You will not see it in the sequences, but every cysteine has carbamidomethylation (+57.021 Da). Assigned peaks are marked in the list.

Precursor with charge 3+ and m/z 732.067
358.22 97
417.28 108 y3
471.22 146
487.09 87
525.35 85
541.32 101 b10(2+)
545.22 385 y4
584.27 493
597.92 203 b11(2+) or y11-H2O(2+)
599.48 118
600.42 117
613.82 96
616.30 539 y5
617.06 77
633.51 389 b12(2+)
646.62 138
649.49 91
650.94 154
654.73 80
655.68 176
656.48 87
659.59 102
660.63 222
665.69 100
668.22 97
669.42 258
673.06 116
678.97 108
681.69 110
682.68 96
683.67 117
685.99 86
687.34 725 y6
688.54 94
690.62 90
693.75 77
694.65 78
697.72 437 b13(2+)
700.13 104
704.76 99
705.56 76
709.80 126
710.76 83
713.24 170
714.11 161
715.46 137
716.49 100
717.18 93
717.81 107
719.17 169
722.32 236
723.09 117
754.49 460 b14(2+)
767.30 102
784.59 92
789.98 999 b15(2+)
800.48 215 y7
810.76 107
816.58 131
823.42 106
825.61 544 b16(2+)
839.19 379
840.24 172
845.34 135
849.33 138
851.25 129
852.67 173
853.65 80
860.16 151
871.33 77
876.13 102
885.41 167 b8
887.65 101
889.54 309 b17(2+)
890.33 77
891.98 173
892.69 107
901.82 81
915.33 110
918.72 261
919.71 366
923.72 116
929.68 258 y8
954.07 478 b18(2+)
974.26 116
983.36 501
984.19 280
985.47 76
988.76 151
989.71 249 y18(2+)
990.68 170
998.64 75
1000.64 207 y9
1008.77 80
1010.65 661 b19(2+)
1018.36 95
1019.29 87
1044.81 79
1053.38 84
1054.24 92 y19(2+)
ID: SEKKPDSLPVLAELAAQEIR
Match confidence: 99%
Mods: none
Chemical formula: C96H164N26O32
Intensity explained: 41%
Bond coverage: 13 of 19
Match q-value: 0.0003
Observed mass: 2193.179 Da

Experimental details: The sample originates from Bacillus subtilis subsp. subtilis str. 168. Experimental condition: strain: 168 trp+; material: cells (intracellular proteins); extract: Arg-C digest; method: LTQ Orbitrap Elite, CID. Fragment ions were generated by CID. Fragment m/z values are accurate only to about 0.5.